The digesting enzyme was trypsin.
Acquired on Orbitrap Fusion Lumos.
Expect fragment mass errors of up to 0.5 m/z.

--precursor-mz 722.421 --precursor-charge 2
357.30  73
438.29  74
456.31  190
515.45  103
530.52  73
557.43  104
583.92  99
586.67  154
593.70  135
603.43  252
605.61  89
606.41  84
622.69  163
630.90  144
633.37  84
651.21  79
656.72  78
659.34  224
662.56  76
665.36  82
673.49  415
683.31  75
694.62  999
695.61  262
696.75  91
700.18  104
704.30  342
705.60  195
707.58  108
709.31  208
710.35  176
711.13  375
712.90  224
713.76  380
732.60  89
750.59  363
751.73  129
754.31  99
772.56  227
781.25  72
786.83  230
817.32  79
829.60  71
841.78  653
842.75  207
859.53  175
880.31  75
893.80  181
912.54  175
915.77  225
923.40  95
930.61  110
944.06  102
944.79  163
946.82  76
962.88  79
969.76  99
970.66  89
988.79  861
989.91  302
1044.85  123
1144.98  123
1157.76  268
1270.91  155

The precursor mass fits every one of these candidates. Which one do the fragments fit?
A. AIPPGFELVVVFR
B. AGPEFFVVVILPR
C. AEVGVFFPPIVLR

The answer is C.

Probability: 99%
Annotated peaks: 694.62: y6; 841.78: y7; 988.79: y8; 1144.98: y10; 622.69: y11^2; 357.30: b4; 456.31: b5; 603.43: b6; 750.59: b7; 438.29: b5-H2O; 732.60: b7-H2O; 829.60: b8-H2O; 713.76: prec-H2O^2; 695.61: y6 iso1; 751.73: b7 iso1; 842.75: y7 iso1; 989.91: y8 iso1